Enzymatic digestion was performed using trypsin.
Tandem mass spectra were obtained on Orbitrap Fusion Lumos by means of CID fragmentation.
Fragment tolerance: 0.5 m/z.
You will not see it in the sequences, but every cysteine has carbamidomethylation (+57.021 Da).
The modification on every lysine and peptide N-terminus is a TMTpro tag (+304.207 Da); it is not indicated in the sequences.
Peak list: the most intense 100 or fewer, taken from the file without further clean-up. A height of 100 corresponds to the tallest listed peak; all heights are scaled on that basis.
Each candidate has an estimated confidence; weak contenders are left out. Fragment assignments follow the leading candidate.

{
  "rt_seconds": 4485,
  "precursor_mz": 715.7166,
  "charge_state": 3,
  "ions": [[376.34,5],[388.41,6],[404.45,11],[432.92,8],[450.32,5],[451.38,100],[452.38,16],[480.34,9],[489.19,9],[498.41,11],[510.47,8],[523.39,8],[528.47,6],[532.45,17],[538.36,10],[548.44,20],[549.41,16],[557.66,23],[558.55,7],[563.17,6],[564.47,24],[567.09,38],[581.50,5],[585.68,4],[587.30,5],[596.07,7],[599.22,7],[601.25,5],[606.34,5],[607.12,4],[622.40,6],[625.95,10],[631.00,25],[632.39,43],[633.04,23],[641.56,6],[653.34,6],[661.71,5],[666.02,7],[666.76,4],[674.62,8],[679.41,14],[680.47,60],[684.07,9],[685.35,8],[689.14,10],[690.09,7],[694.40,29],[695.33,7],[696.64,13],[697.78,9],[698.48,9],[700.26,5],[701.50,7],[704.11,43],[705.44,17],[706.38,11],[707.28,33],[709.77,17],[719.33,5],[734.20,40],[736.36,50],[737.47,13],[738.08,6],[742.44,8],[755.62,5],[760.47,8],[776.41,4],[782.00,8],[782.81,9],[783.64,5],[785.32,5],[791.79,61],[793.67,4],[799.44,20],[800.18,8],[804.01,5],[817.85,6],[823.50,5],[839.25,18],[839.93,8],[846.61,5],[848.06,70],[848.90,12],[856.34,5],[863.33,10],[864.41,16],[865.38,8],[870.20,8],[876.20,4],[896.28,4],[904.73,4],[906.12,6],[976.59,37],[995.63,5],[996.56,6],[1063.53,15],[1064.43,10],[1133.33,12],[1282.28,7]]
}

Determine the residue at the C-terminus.
K (lysine).

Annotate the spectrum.
y1 451.38
y2 564.47
y3 679.41
y4 736.36
y6 995.63
y6^2+ 498.41
b1 404.45
b5 776.41
b7 976.59
b8 1063.53
b8^2+ 532.45
b12^2+ 734.20
b13^2+ 791.79
b14^2+ 848.06
b9-18^2+ 567.09
b10-18^2+ 632.39
a1 376.34
p-18^3+ 709.77
y1 iso1 452.38
y4 iso1 737.47
b8 iso1 1064.43

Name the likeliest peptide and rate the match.
1) VEADGSLSSMQGDLK (very strong)